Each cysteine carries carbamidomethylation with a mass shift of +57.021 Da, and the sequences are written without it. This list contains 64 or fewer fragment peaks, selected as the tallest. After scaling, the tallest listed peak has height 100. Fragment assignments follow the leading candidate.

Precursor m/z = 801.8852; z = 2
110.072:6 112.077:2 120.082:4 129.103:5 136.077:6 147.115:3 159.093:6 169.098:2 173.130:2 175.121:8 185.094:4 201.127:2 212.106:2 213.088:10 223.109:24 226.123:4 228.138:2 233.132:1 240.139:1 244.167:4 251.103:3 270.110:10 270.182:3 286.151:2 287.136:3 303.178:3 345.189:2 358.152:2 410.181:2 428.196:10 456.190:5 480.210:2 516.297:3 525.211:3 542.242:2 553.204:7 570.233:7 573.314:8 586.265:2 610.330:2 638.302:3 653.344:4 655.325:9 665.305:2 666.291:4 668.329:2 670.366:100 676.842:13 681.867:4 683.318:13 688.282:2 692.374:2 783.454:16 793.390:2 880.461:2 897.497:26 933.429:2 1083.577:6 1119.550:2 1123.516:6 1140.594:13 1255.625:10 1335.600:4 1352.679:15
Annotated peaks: 670.366 y7 | 897.497 y9 | 223.109 a2 | 783.454 y8 | 1352.679 y13 | 1140.594 y11 | 676.842 y13(2+) | 683.318 int PDGWNL | 213.088 int PD | 270.110 int PDG | 1255.625 y12 | 175.121 y1 | 573.314 y6 | 570.233 int PDGWN | 1083.577 y10 | 159.093 Imm-W | 136.077 Imm-Y | 456.190 int PDGW | 653.344 y7-NH3 | 185.094 int PD-CO | 251.103 b2 | 516.297 y5 | 303.178 y2 | 668.329 y13-NH3(2+) | 358.152 int GWN | 688.282 b6-H2O | 212.106 int PGG | 286.151 y2-NH3 | 880.461 y9-NH3
Possible identities:
1. SYPDGWNLPGGGVQR [0.99]
Modifications: none
Elemental formula: C71H103N21O22
Share of listed intensity explained: 74%
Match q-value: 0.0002
Protein match: Glutamate carboxypeptidase 2 (FOLH1, Q04609)
Location: 241-255
Organism: Homo sapiens
Residues whose order the peaks leave open: S1-Y2, G11-V13

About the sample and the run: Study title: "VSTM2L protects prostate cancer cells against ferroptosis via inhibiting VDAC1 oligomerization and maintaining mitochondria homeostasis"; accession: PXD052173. The origin of the sample is Homo sapiens. Conditions of this sample: strain: LNCaP; material: cells; health: prostate cancer; genotype: overexpression of Flag-VDAC1; treatment: anti-Flag pull-down of VDAC1; extract: anti-Flag immunoprecipitate, gel bands. Enzyme used for proteolysis: trypsin. Fragmentation: HCD; instrument: Q Exactive HF.